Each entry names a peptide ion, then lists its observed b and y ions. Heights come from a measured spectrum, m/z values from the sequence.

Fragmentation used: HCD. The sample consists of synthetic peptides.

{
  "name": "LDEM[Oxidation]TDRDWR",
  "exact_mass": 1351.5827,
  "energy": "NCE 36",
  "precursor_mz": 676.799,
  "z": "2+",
  "mz_array": [992.399, 632.326, 562.743, 476.225, 424.704, 374.180, 361.198, 358.161, 229.118, 175.119],
  "intensity_array": [8, 3, 3, 3, 2, 3, 100, 1, 7, 13],
  "ann": ["b8", "y4", "y8^2", "y3", "y6^2", "y5^2", "y2", "b3", "b2", "y1"]
}

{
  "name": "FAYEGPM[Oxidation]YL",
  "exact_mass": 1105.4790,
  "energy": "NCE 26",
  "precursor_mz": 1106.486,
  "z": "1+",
  "mz_array": [975.392, 959.418, 888.381, 812.328, 725.317, 665.293, 596.275, 568.240, 539.253, 511.219, 442.201, 382.176, 295.165, 219.113],
  "intensity_array": [28, 2, 34, 18, 25, 4, 86, 3, 100, 2, 5, 3, 1, 2],
  "ann": ["b8", "y8", "y7", "b7", "y6", "b6", "y5", "b5", "y4", "b4", "y3", "b3", "y2", "b2"]
}

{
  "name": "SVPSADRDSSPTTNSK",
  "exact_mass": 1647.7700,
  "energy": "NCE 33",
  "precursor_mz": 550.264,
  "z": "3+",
  "mz_array": [821.400, 731.842, 683.316, 647.336, 639.800, 324.172, 234.145, 187.108, 147.113],
  "intensity_array": [7, 100, 69, 13, 30, 5, 7, 28, 9],
  "ann": ["y8", "y14^2", "y13^2", "y6", "y12^2", "y6^2", "y2", "b2", "y1"]
}

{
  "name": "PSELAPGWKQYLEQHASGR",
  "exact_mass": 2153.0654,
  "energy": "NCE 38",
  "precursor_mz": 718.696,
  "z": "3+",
  "mz_array": [1656.824, 1559.771, 1316.671, 1188.576, 1060.517, 1029.014, 897.454, 864.434, 828.916, 784.370, 780.389, 751.879, 658.839, 655.327, 530.762, 527.268, 498.256, 427.219, 390.210, 319.172, 314.135, 264.138, 232.140, 185.092, 175.119],
  "intensity_array": [17, 10, 39, 82, 97, 5, 71, 11, 55, 58, 8, 12, 21, 50, 5, 46, 12, 40, 45, 24, 100, 10, 13, 43, 29],
  "ann": ["y14", "y13", "y11", "y10", "y9", "y18^2", "y8", "y15^2", "y14^2", "y7", "y13^2", "y12^2", "y11^2", "y6", "y9^2", "y5", "b5", "b4", "y4", "y3", "b3", "y5^2", "y2", "b2", "y1"]
}

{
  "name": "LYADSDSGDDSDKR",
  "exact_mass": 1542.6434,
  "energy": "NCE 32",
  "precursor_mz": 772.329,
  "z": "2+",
  "mz_array": [1430.567, 1267.503, 1241.444, 1196.466, 1081.439, 1039.385, 994.407, 879.380, 792.348, 735.327, 715.787, 665.278, 634.255, 620.300, 598.737, 550.251, 541.223, 505.273, 497.707, 463.219, 440.194, 348.192, 303.214, 277.155, 175.119],
  "intensity_array": [7, 100, 3, 71, 63, 4, 38, 80, 36, 15, 49, 6, 63, 36, 30, 7, 30, 29, 5, 16, 12, 23, 98, 94, 42],
  "ann": ["y13", "y12", "b12", "y11", "y10", "b10", "y9", "y8", "y7", "y6", "y13^2", "b6", "y12^2", "y5", "y11^2", "b5", "y10^2", "y4", "y9^2", "b4", "y8^2", "b3", "y2", "b2", "y1"]
}

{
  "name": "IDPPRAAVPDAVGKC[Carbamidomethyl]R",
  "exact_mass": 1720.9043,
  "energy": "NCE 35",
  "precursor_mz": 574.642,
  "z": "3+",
  "mz_array": [1143.594, 1103.584, 1072.557, 1032.547, 1001.520, 902.451, 820.468, 805.398, 804.917, 747.404, 721.399, 698.878, 690.372, 650.362, 650.351, 630.341, 619.334, 552.296, 520.266, 516.777, 463.245, 451.729, 410.737, 403.203, 361.203, 345.689, 335.150, 310.171, 260.637, 232.126, 229.118, 175.119],
  "intensity_array": [2, 2, 1, 4, 1, 24, 10, 28, 3, 100, 6, 15, 35, 4, 4, 1, 23, 1, 75, 1, 7, 31, 2, 6, 2, 14, 7, 9, 9, 1, 13, 9],
  "ann": ["y11", "b11", "y10", "b10", "y9", "y8", "b8", "y7", "y15^2", "y14^2", "b7", "y13^2", "y6", "b6", "y12^2", "b13^2", "y5", "b11^2", "y4", "b10^2", "y3", "y8^2", "b8^2", "y7^2", "b7^2", "y6^2", "y2", "y5^2", "y4^2", "y3^2", "b2", "y1"]
}

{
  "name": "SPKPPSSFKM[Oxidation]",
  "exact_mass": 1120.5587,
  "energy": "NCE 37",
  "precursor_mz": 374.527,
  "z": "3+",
  "mz_array": [809.386, 712.333, 615.281, 528.249, 441.217, 410.240, 405.197, 356.670, 341.182, 313.187, 294.148, 254.150, 185.092, 166.053, 157.097],
  "intensity_array": [24, 32, 25, 22, 23, 95, 26, 16, 10, 60, 100, 61, 23, 58, 51],
  "ann": ["y7", "y6", "y5", "y4", "y3", "b4", "y7^2", "y6^2", "b7^2", "b3", "y2", "b5^2", "b2", "y1", "b3^2"]
}

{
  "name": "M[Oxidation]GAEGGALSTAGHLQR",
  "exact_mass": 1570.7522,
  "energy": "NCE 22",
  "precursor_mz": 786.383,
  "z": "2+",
  "mz_array": [1397.648, 1296.666, 1167.623, 1110.601, 982.543, 869.459, 790.340, 782.427, 703.308, 684.355, 610.342, 590.224, 553.320, 416.262, 405.144, 303.178, 276.101, 175.119],
  "intensity_array": [18, 25, 88, 23, 64, 100, 18, 54, 30, 26, 60, 18, 19, 21, 25, 17, 18, 25],
  "ann": ["b15", "y13", "y12", "y11", "y9", "y8", "b9", "y7", "b8", "y14^2", "y5", "b7", "y4", "y3", "b4", "y2", "b3", "y1"]
}

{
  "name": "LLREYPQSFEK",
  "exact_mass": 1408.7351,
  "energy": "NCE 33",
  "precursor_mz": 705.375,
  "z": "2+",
  "mz_array": [1263.637, 1183.574, 1134.594, 1027.473, 987.526, 900.494, 898.430, 772.435, 735.367, 675.382, 648.833, 638.314, 632.322, 592.291, 567.801, 512.319, 510.256, 494.267, 450.751, 423.224, 386.721, 383.277, 338.195, 276.155, 227.175, 147.113],
  "intensity_array": [67, 3, 52, 10, 72, 70, 11, 8, 52, 100, 7, 5, 3, 5, 5, 27, 48, 31, 27, 43, 19, 19, 4, 65, 9, 95],
  "ann": ["b10", "y9", "b9", "y8", "b8", "b7", "y7", "b6", "y6", "b5", "y10^2", "y5", "b10^2", "y9^2", "b9^2", "b4", "y4", "b8^2", "b7^2", "y3", "b6^2", "b3", "b5^2", "y2", "b2", "y1"]
}

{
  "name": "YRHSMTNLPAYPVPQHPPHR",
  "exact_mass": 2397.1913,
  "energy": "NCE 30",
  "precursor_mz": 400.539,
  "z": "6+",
  "mz_array": [1003.478, 890.394, 868.454, 776.351, 771.401, 675.303, 643.342, 614.323, 586.287, 550.769, 544.263, 532.791, 506.283, 502.243, 484.265, 457.231, 445.701, 434.730, 409.231, 391.194, 388.679, 338.155, 322.175, 320.172, 312.178, 290.156, 272.635, 253.645, 229.119, 175.119],
  "intensity_array": [11, 15, 16, 5, 6, 10, 32, 2, 22, 10, 11, 2, 100, 51, 2, 7, 67, 56, 22, 2, 8, 3, 16, 3, 6, 6, 10, 13, 2, 23],
  "ann": ["b8", "b7", "y7", "b6", "y6", "b5", "y5", "y10^2", "b10^2", "b9^2", "b4", "y9^2", "y4", "b8^2", "y8^2", "b3", "b7^2", "y7^2", "y3", "b10^3", "b6^2", "b5^2", "y5^2", "b2", "y2", "y7^3", "b4^2", "y4^2", "b3^2", "y1"]
}